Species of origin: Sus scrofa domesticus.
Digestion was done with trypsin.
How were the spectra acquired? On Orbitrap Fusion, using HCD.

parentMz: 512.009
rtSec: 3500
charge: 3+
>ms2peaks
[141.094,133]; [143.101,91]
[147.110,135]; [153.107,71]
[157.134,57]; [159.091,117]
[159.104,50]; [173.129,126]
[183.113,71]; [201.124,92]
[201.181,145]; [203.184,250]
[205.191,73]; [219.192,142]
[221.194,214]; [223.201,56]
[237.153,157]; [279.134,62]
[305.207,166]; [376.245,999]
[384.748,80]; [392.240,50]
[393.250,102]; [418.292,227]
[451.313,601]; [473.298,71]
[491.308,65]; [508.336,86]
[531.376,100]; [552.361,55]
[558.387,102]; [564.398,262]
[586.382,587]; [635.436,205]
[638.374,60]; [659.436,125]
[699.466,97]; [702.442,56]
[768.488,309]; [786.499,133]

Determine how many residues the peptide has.
It has 9 residues.

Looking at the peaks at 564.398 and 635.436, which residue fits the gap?
That is a gap of 71.038, so it matches alanine (A) (residue mass 71.037).

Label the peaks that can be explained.
451.313,y1
564.398,y2
635.436,y3
376.245,b1
473.298,b2
586.382,b3
699.466,b4
786.499,b5
768.488,b5-H2O
558.387,a3
173.129,IS-CO internal
183.113,IS-H2O internal
201.124,IS internal

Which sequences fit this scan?
#1 (+304.21)-APLISIALK(+304.21), probability 0.99

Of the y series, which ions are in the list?
y1, y2 and y3.